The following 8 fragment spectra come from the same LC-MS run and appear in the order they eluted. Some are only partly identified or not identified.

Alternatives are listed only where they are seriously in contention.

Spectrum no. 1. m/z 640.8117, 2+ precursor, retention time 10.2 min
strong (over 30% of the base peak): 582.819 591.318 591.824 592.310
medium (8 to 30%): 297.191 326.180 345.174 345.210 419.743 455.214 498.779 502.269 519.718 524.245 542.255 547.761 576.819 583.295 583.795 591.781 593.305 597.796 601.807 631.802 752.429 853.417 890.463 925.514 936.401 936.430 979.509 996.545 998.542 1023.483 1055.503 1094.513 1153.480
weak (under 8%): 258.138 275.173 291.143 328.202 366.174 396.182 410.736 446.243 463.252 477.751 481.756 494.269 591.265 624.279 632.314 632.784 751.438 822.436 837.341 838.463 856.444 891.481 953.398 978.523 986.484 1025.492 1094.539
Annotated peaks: y3 +PTK (345.21), y9 (1023.48), y10 +A (1094.51), y10²⁺ (547.76), b3 +SVA (258.14), b4 +S (345.17), b9 (936.40), y7-H2O (751.44), y7-NH3 (752.43), y8-H3PO4 (838.46), y8-H3PO4²⁺ (419.74), y9-H3PO4 (925.51), y9-H3PO4²⁺ (463.25), y10-H3PO4 (996.55), y10-H3PO4²⁺ (498.78), b6-H3PO4 (542.26), p-H3PO4²⁺ (591.82), p-H2O²⁺ (631.80), internal PAK (297.19)
First choice: SVASS(ph)QPAKPTK (prob. 0.85)
Formula: C51H90N15O21P | Explained intensity: 35% | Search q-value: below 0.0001 | Species: Homo sapiens

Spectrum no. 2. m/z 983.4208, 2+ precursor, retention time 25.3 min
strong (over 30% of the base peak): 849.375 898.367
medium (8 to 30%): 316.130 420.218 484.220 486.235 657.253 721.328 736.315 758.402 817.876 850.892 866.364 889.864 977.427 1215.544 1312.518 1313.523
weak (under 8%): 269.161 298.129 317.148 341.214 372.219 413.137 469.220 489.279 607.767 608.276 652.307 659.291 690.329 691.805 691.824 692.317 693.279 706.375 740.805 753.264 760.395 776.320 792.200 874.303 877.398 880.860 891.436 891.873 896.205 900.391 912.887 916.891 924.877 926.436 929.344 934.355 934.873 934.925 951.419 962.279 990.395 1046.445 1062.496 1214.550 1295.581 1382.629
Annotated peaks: y4 (420.22), y7 +SND (736.32), y10 +PGS (977.43), y13 +PAS(ph) (1312.52), y15²⁺ +PA (740.81), y16²⁺ +A (776.32), y18²⁺ +PM(ox) (898.37), b5 (486.24), y11-H3PO4 (1046.45), y13-H3PO4 (1214.55), y13-H3PO4²⁺ (607.77), y15-H3PO4 (1382.63), y15-H3PO4²⁺ (691.82), y18-H3PO4²⁺ (849.38), y18-CH4SO²⁺ (866.36), y18-NH3²⁺ (889.86), b10-H3PO4 (891.44), p-CH4SO²⁺ (951.42), internal PM(ox)A (316.13), internal PM(ox)APA (484.22)
First choice: AVPM(ox)APAPAS(ph)PGSSNDSSAR (prob. 0.90)
Formula: C76H125N24O33PS | Explained intensity: 60% | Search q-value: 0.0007 | Species: Homo sapiens

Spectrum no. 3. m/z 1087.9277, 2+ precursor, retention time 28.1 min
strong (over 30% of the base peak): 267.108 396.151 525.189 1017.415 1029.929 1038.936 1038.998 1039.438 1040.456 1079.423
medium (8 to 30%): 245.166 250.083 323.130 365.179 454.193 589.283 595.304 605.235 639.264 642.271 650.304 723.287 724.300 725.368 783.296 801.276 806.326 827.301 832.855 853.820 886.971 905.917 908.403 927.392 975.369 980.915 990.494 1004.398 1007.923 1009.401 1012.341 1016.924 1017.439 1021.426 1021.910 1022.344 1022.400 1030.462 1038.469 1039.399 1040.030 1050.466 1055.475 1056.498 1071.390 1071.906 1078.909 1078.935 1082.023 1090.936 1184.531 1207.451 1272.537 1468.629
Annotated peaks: y5 (595.30), y9 (1055.48), y10 +E (1184.53), b2 +EH (267.11), b3 +E (396.15), b4 +E (525.19), b6 +PT (723.29), b7-H2O (806.33), b9-H3PO4 (1022.40), p-H3PO4²⁺ (1038.94), p-H2O²⁺ (1078.91), p-NH3²⁺ (1079.42), p-H3PO4²⁺ iso1 (1039.44)
First choice: EHEEPTTS(ph)EMAEETYSPK (prob. 0.45) or EHEEPTT(ph)SEMAEETYSPK (prob. 0.30) or EHEEPTTSEMAEETYS(ph)PK (prob. 0.10)

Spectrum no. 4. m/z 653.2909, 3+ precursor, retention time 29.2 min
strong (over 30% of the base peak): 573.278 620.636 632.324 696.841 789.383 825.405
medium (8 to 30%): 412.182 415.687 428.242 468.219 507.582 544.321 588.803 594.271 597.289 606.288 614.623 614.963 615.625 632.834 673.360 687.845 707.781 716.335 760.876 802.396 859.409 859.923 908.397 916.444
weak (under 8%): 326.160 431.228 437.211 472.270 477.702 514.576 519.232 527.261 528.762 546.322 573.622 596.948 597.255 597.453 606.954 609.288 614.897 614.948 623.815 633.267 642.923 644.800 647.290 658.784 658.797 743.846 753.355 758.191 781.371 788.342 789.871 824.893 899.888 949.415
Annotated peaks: y5 (431.23), y6 +L (544.32), y7 +E (673.36), y8 +E (802.40), y9 +N (916.44), y10²⁺ +H (527.26), y12²⁺ +PL (632.32), y13²⁺ +E (696.84), y14²⁺ +Q (760.88), y15²⁺ +G (789.38), y16²⁺ +A (824.89), y17²⁺ +S(ph) (908.40), b13²⁺ (707.78), y12-NH3²⁺ (623.82), y13-H2O²⁺ (687.85), y17-H3PO4²⁺ (859.41), y17-NH3²⁺ (899.89), b6-H3PO4 (468.22), b7-H3PO4 (597.26), b12-H3PO4²⁺ (594.27), b13-H3PO4²⁺ (658.80), p-H3PO4³⁺ (620.64), p-H2O³⁺ (647.29), internal GQEP (412.18)
First choice: AAS(ph)AGQEPLHNEELAGAGR (prob. 0.99)
Formula: C77H125N26O32P | Explained intensity: 54% | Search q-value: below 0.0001 | Species: Homo sapiens

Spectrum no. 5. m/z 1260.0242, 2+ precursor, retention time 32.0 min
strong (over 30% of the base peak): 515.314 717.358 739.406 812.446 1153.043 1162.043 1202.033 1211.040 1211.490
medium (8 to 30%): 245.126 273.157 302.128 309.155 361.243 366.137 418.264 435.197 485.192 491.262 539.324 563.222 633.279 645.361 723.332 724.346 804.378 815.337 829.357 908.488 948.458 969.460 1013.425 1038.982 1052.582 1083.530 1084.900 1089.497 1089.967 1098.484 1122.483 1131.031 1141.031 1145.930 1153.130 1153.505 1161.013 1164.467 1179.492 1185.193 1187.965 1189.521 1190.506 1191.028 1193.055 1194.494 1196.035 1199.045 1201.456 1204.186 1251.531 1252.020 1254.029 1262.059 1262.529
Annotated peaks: y3 +TLK (361.24), y4 +G (418.26), y5 +P (515.31), y8 +PAE (812.45), y23-NH3²⁺ (1161.01), b5-H3PO4 (485.19), p-H3PO4²⁺ (1211.04), p-NH3²⁺ (1251.53)
First choice: T(ph)GSQEGTSMEGS(ph)RPAAPAEPGTLK (prob. 0.45) or T(ph)GSQEGTS(ph)MEGSRPAAPAEPGTLK (prob. 0.15) or T(ph)GS(ph)QEGTSMEGSRPAAPAEPGTLK (prob. 0.05) or TGS(ph)QEGTSMEGS(ph)RPAAPAEPGTLK (prob. 0.05)

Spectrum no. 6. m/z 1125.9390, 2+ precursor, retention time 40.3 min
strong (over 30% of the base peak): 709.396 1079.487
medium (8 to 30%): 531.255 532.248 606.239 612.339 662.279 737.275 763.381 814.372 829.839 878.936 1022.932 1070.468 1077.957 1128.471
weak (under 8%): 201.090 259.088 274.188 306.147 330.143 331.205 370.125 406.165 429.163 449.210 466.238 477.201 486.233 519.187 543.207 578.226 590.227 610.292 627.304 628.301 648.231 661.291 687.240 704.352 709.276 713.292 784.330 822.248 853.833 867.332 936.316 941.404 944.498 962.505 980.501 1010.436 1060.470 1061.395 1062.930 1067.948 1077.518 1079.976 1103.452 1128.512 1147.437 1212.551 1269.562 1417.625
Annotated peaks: y2 +VR (274.19), y3 +G (331.21), y6 +PPS (612.34), y7 +P (709.40), y10 +PSS(ph) (1060.47), y19²⁺ (1061.40), b2 +EA (201.09), b4 +FE (477.20), b5 +E (606.24), b6 +M (737.28), y10-H3PO4 (962.51), b3-H2O (330.14)
First choice: EAFEEMEGTS(ph)PSS(ph)PPPSGVR (prob. 0.70) or EAFEEMEGTS(ph)PS(ph)SPPPSGVR (prob. 0.10) or EAFEEMEGT(ph)SPSS(ph)PPPSGVR (prob. 0.10)
Species: Homo sapiens

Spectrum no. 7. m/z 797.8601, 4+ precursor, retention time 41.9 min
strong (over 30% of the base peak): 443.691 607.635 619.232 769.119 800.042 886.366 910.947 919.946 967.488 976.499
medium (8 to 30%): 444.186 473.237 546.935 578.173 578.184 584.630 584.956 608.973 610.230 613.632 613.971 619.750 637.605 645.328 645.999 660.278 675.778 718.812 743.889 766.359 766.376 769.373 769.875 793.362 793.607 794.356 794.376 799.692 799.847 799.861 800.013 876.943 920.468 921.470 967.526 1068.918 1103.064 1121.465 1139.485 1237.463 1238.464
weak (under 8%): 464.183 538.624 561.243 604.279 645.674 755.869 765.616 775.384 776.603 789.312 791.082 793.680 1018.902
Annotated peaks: y6 (660.28), y7 +E (789.31), y8 +P (886.37), y8²⁺ (443.69), y11 +PSS(ph) (1237.46), y11²⁺ (619.23), y12²⁺ +L (675.78), b9²⁺ (473.24), b14²⁺ (755.87), b15³⁺ +Q (546.94), b16³⁺ +L (584.63), b17²⁺ +S (919.95), b17³⁺ (613.63), b18²⁺ +L (976.50), y11-H3PO4 (1139.49), y11-H2O²⁺ (610.23), b17-H2O²⁺ (910.95), b18-H2O²⁺ (967.49), b21-H3PO4²⁺ (1103.06), p-H2O⁴⁺ (793.36), p-NH3⁴⁺ (793.61), internal PSS(ph)PE (578.18), b17³⁺ iso1 (613.97), y11 iso1 (1238.46)
First choice: LLHQHDGSGSLHDIQLSLPSS(ph)PEPEDGDK (prob. 0.75) or LLHQHDGSGSLHDIQLSLPS(ph)SPEPEDGDK (prob. 0.15)
Species: Homo sapiens

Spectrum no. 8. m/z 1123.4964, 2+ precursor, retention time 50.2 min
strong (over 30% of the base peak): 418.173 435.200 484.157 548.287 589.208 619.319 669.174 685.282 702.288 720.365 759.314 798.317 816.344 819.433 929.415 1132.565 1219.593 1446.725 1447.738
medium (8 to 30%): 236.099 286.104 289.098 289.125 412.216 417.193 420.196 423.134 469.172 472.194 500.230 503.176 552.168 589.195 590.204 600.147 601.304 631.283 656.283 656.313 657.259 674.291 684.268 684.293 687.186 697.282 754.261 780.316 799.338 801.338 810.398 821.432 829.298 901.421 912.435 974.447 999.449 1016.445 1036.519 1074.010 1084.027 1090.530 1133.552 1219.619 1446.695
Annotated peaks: y3 +QC(cam)K (435.20), y4 +I (548.29), y5 +A (619.32), y6 +T (720.37), y7 +V (819.43), y10 +PSE (1132.57), y11 +S (1219.59), y14 +GGL (1446.73), b5 (600.15), b6 +S (687.19), y3-NH3 (418.17), y11-H2O²⁺ (601.30), b3-H3PO4 (286.10), b6-H3PO4 (589.21), b6-H2O (669.17), b7-H3PO4 (702.29), b8-H3PO4 (759.31), b9-H3PO4 (816.34), b10-H3PO4 (929.42), b11-H3PO4 (1016.45), internal QC(cam) (289.10), internal TDSL (417.19), y14 iso1 (1447.74)
First choice: S(ph)ESTDSLGGLSPSEVTAIQC(cam)K (prob. 0.70) or SES(ph)TDSLGGLSPSEVTAIQC(cam)K (prob. 0.15) or SESTDS(ph)LGGLSPSEVTAIQC(cam)K (prob. 0.05)
Species: Homo sapiens

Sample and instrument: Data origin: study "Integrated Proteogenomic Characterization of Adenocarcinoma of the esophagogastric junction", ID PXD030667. Sample species: Homo sapiens. The protease here was trypsin. Mass spectrometer used: autoflex.